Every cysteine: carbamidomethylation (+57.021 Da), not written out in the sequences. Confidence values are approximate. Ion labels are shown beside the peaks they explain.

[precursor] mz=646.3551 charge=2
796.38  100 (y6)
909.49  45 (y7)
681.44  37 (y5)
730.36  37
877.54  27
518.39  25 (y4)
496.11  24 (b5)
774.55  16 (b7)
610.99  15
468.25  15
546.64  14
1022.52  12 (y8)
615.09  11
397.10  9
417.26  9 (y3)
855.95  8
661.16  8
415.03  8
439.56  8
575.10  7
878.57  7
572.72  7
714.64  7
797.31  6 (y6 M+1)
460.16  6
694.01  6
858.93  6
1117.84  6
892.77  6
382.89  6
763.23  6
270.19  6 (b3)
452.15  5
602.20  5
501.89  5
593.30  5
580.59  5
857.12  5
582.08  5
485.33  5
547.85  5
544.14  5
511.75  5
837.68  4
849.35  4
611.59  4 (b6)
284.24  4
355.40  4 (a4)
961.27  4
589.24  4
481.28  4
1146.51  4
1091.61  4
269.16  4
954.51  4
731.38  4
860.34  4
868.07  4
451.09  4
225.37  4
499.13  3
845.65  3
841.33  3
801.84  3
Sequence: VGILLDYTNQR, 99%
Modified residues: none
Formula: C57H94N16O18
Precursor error: +1.9 ppm
Matched intensity: 45%
Bonds covered: 6 of 10
From protein: Cardiomyopathy-associated protein 5 (Cmya5, Q70KF4)
Organism: Mus musculus

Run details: The sample was sourced from Mus musculus. The study maps proteins that bind the cardiac ryanodine receptor RyR2 in mouse ventricles and asks how phosphorylation at serine 2814 changes these interactions. Wild-type ventricular lysates were pulled down with anti-RyR2 antibody, IgG isotype control or beads only. Parallel anti-RyR2 pull-downs were done from wild-type, S2814A (non-phosphorylatable) and S2814D (phosphomimetic) knock-in mice. Conditions of this sample: material: heart ventricle lysate. The enzyme used for digestion was trypsin. Fragmentation: CID; instrument: LTQ Orbitrap Discovery. Fragments were measured at unit resolution, so match them within 0.5 m/z.